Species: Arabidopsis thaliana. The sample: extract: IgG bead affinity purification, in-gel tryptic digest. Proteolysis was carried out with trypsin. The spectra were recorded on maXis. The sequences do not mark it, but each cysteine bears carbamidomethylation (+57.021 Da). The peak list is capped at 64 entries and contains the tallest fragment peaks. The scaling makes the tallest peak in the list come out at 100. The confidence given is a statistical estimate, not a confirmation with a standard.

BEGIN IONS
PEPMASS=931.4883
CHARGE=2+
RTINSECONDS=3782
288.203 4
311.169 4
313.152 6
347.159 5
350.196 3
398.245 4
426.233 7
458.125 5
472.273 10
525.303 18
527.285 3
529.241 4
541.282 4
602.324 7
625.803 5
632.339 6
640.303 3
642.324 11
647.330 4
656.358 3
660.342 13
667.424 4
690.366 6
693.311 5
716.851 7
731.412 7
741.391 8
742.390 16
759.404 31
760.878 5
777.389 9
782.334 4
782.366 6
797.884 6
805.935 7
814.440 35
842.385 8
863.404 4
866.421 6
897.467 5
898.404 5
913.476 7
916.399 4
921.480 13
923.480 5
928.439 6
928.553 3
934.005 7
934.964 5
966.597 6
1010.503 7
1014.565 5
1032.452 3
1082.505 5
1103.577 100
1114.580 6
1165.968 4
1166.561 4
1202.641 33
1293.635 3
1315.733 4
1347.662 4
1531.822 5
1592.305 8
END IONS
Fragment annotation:
y10 1103.577
y11 1202.641
y12 1315.733
y15(2+) 814.440
b6 660.342
b7 759.404
y15-NH3(2+) 805.935
b5-H2O 529.241
b6-H2O 642.324
b7-H2O 741.391
a6 632.339
a7 731.412
int PNT 313.152
int PNTL 426.233
int PNTLV 525.303
Shortlist: {"FSPNTLVPTIVSASWDK": 0.90}
Elemental formula: C86H132N20O26
Precursor mass error: -0.1 ppm
Backbone bonds with an ion: 4 of 16
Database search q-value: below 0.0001
Stretches of unproven order: F1-S2, P3-T5, P8-K17